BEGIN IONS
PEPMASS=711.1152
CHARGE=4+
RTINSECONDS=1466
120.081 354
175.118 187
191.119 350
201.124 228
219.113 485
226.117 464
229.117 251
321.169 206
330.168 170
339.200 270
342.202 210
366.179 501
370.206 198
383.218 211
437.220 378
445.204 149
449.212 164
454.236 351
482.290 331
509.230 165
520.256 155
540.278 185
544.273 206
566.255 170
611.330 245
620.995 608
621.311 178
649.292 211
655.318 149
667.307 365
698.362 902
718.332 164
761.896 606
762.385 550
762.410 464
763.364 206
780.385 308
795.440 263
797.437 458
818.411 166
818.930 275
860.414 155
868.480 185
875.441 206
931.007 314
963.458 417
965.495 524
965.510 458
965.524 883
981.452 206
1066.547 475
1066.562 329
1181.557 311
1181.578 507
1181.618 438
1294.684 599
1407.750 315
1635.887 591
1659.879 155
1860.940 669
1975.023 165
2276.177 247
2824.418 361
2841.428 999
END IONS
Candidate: AFFAETISNPQIDLLDTPAVSEVAHR
Confidence: very strong
Could also be: none in contention
Modified residues: none | Elemental formula: C127H197N33O41 | Calculated mass: 2840.4345 Da | Precursor mass error: -1.0 ppm | Intensity explained: 64% | Backbone bonds with an ion: 22 of 25 | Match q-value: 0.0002
Identified fragments: 2841.428 [prec], 698.362 [y6], 620.995 [y17+++], 761.896 [y14++], 1294.684 [y12], 1635.887 [y15], 762.385 [b7-H2O], 1181.578 [y11], 366.179 [b3], 219.113 [b2], 226.117 [int PQ], 797.437 [y7], 965.510 [y9], 963.458 [b9-H2O], 437.220 [b4], 667.307 [b6], 120.081 [Imm-F], 191.119 [a2], 482.290 [y4], 1066.562 [y10], 1407.750 [y13], 931.007 [y17++], 780.385 [b7], 339.200 [int PQI], 229.117 [int ID], 2276.177 [y21], 611.330 [y5], 201.124 [int IS], 649.292 [b6-H2O], 383.218 [y3], 342.202 [int IDL], 981.452 [b9], 175.118 [y1], 868.480 [y8], 330.168 [int LDT], 566.255 [b5], 1975.023 [y18]

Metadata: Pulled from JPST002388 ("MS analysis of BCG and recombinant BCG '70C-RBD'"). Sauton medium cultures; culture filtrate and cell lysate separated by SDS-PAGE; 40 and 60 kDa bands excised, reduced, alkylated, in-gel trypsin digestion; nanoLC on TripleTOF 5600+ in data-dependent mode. Sample details: organism: Mycobacterium bovis BCG; medium: Sauton medium; extract: SDS-PAGE gel band, in-gel trypsin digest. Digestion enzyme: trypsin. The measurements were made on TripleTOF 5600.